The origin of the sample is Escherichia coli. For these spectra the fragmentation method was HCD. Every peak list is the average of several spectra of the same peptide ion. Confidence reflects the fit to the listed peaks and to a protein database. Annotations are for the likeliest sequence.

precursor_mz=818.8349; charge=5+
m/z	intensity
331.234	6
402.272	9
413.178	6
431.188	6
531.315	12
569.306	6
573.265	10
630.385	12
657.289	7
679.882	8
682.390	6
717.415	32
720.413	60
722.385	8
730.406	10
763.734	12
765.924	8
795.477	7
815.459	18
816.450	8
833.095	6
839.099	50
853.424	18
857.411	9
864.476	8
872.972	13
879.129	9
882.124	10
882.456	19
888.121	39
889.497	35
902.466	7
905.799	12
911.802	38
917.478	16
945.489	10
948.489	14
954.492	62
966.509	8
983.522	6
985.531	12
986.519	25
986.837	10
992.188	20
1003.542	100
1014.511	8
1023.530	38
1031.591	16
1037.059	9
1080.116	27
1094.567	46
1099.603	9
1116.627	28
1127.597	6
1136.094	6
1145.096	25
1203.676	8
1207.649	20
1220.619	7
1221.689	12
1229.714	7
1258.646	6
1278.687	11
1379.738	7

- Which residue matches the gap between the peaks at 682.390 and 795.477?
  A difference of 113.087 is observed; it matches leucine or isoleucine (L/I), residue mass 113.084.

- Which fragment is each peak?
  331.234 -> y3, 402.272 -> y4, 531.315 -> y5, 630.385 -> y6, 717.415 -> y7, 889.497 -> y9, 1003.542 -> y10, 1116.627 -> y11, 1229.714 -> y12, 569.306 -> b5, 682.390 -> b6, 795.477 -> b7, 1221.689 -> b12, 679.882 -> b13^2+, 730.406 -> b14^2+, 765.924 -> b15^2+, 815.459 -> b16^2+, 872.972 -> b17^2+, 1037.059 -> b20^2+, 1145.096 -> b22^2+, 763.734 -> b22^3+, 839.099 -> b24^3+, 888.121 -> b25^3+, 911.802 -> b26^3+, 954.492 -> b27^3+, 992.188 -> b28^3+, 985.531 -> y10-H2O, 986.519 -> y10-NH3, 1099.603 -> y11-NH3, 1203.676 -> b12-H2O, 1136.094 -> b22-H2O^2+, 573.265 -> internal-PEFAQ

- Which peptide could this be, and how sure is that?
  SIRPDIIVNAAAHTAVDKAESEPEFAQLINATSVEAIAK
Reliability: 99%
Other possibilities: none

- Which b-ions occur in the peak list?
  b5, b6, b7, b12, b13, b14, b15, b16, b17, b20, b22, b24, b25, b26, b27 and b28.

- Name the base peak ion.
  The signal at m/z 1003.542 corresponds to y10, namely the last 10 residues (NATSVEAIAK), charge 1+.